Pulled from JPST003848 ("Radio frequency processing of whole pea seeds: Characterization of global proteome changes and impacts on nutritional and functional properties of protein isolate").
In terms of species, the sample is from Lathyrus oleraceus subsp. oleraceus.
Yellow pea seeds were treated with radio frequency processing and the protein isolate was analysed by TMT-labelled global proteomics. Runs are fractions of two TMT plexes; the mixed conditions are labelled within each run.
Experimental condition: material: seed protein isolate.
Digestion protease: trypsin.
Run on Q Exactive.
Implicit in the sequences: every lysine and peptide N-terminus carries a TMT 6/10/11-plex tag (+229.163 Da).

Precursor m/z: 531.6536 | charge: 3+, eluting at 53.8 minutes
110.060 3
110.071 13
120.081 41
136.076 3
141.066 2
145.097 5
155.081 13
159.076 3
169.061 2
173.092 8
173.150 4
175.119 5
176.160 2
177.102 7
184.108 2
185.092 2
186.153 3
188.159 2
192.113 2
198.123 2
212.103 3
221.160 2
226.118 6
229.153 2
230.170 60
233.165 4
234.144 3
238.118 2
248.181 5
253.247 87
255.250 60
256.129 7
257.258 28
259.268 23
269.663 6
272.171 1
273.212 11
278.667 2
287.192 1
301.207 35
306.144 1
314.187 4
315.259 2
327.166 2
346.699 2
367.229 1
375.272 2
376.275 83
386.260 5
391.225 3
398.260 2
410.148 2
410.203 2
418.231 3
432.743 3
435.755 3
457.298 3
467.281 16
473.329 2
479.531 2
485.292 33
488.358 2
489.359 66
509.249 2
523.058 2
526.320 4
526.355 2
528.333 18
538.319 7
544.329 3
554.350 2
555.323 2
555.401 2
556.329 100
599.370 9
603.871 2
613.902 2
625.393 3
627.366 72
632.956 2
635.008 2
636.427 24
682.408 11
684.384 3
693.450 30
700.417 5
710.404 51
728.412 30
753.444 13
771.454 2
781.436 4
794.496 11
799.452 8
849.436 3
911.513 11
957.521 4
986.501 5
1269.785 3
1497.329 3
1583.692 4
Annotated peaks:
ion	m/z
y1+ +K	376.275
y2+ +L	489.359
y3+ +F	636.427
y4+ +G	693.450
y5+ +T	794.496
b1+ +A	301.207
b2+ +P	398.260
b3+ +S	485.292
b4+ +A	556.329
b5+ +A	627.366
b6+ +T	728.412
b7+ +A	799.452
b9+ +TG	957.521
b3-H2O+	467.281
b4-H2O+	538.319
b6-H2O+	710.404
b7-H2O+	781.436
a1+	273.212
a3+	457.298
a4+	528.333
a5+	599.370
a6+	700.417
a7+	771.454
int. SA-H2O	141.066
int. AT-CO	145.097
int. AT-H2O	155.081
int. SA	159.076
int. AT	173.092
int. PS	185.092
int. PSA-H2O	238.118
int. PSA	256.129
int. TGF	306.144
int. PSAA	327.166
imm(F)	120.081
tag ion	230.170
Candidate: APSAATATGFLK
Estimated probability: 0.99
Other contenders: none
Elemental formula: C67[13C]8H123N15[15N]2O20
Calculated mass: 1591.9339 Da
Precursor mass error: +3.2 ppm
Backbone bonds with an ion: 11 of 11
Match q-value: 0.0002
Order not fixed by the main ion series: none